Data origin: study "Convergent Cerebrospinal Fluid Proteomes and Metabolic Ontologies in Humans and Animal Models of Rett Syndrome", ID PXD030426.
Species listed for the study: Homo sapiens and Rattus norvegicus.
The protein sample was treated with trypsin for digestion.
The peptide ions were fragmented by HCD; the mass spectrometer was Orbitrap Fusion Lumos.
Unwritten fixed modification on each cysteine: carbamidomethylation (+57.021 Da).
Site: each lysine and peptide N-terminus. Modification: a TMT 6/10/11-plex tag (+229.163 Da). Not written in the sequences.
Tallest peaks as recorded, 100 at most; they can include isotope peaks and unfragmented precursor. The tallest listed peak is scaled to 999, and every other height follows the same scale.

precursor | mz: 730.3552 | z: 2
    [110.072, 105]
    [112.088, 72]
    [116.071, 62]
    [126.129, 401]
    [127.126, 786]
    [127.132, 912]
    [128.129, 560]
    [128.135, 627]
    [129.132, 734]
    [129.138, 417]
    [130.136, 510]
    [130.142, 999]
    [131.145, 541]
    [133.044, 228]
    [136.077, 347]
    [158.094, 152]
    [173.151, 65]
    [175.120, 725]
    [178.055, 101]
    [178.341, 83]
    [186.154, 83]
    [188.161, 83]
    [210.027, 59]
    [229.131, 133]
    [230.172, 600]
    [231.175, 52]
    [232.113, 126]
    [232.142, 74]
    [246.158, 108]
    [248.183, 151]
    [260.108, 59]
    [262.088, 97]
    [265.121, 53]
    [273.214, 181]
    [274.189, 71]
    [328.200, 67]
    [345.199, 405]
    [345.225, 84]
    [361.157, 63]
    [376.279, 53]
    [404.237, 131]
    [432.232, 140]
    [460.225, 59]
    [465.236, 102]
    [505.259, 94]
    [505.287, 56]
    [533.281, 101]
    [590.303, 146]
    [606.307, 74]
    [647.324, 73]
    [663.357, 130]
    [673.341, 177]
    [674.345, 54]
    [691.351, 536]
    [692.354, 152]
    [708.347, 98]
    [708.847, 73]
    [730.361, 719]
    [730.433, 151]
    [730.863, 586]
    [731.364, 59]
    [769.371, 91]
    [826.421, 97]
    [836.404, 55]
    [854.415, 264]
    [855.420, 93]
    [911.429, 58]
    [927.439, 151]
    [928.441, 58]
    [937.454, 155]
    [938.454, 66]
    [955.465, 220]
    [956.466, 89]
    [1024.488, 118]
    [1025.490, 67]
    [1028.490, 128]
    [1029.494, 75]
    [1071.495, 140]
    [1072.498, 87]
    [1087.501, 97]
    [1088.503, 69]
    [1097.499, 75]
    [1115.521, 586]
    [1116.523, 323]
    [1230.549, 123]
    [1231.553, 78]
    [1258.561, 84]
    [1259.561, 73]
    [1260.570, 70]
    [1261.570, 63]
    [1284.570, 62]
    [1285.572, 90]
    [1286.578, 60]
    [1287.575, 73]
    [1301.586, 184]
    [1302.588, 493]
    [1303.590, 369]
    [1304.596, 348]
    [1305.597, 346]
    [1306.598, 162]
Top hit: DSTGTYTCVAR, very strong, 99%
Chemical formula: C57[13C]4H99N16[15N]O22S
Calculated mass: 1458.6976 Da
Precursor mass error: -1.2 ppm
Share of listed intensity explained: 75%
Backbone bonds with an ion: 10 of 10
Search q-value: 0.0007
Fragment ions: 112.088 = imm(R-NH3) | 126.129 = reporter ion | 127.126 = reporter ion | 127.132 = reporter ion | 128.129 = reporter ion | 128.135 = reporter ion | 129.132 = reporter ion | 129.138 = reporter ion | 130.136 = reporter ion | 130.142 = reporter ion | 131.145 = reporter ion | 133.044 = imm(C(cam)) | 136.077 = imm(Y) | 158.094 = y1-NH3 | 175.120 = y1 | 229.131 = y2-NH3 | 230.172 = intact tag | 231.175 = intact tag isotope | 232.113 = int CV-CO | 246.158 = y2 | 260.108 = int CV | 262.088 = int TC | 265.121 = int TY | 328.200 = y3-NH3 | 345.199 = b1 | 345.225 = y3 | 361.157 = int TCV | 404.237 = a2 | 432.232 = b2 | 505.259 = y4 | 505.287 = a3 | 533.281 = b3 | 590.303 = b4 | 606.307 = y5 | 663.357 = a5 | 673.341 = b5-H2O | 674.345 = b5-H2O isotope | 691.351 = b5 | 692.354 = b5 isotope | 730.361 = precursor 2+ | 730.863 = precursor 2+ isotope | 731.364 = precursor 2+ 2nd isotope | 769.371 = y6 | 826.421 = a6 | 836.404 = b6-H2O | 854.415 = b6 | 855.420 = b6 isotope | 927.439 = y8 | 928.441 = y8 isotope | 937.454 = b7-H2O | 938.454 = b7-H2O isotope | 955.465 = b7 | 956.466 = b7 isotope | 1028.490 = y9 | 1029.494 = y9 isotope | 1115.521 = y10 | 1116.523 = y10 isotope